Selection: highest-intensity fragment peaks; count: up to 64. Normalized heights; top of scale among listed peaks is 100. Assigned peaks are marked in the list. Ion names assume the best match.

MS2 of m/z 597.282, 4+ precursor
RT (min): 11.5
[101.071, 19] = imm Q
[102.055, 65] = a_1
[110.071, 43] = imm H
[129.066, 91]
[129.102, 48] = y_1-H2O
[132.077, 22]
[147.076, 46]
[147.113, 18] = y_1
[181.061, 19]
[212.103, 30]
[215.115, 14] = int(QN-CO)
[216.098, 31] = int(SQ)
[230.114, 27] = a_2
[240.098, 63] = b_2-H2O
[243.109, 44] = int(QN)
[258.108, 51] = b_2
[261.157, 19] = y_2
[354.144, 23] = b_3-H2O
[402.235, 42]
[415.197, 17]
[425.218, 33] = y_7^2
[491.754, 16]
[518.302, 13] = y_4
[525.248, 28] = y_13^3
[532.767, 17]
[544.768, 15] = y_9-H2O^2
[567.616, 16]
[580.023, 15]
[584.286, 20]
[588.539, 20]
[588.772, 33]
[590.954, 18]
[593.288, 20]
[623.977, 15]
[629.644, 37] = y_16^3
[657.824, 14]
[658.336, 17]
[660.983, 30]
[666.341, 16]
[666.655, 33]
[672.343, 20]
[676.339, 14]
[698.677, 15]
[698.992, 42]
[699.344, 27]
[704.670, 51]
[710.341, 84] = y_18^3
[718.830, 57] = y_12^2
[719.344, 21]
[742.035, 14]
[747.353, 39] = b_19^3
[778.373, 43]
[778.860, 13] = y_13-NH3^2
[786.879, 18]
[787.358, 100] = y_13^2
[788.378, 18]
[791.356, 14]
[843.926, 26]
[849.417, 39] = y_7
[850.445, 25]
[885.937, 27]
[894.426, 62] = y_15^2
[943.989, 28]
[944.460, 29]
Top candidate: (+42.01)-SQNQVTIHSQDQEHGHKENK
Confidence in the match: 0.90
Mods: acetylation on the N-terminus
Elemental formula: C97H152N34O37
Calculated mass: 2385.1058 Da
Explained intensity: 50%
Backbone bonds with an ion: 9 of 19
Protein match: Semenogelin-2 (SEMG2, Q02383)
Organism: Homo sapiens
Measured neutral mass: 2385.099 Da

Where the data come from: The analysed material came from Homo sapiens. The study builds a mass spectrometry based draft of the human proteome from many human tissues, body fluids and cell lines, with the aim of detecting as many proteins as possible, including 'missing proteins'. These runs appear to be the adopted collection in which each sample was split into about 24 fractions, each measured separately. Digestion enzyme: trypsin. Fragmented by HCD.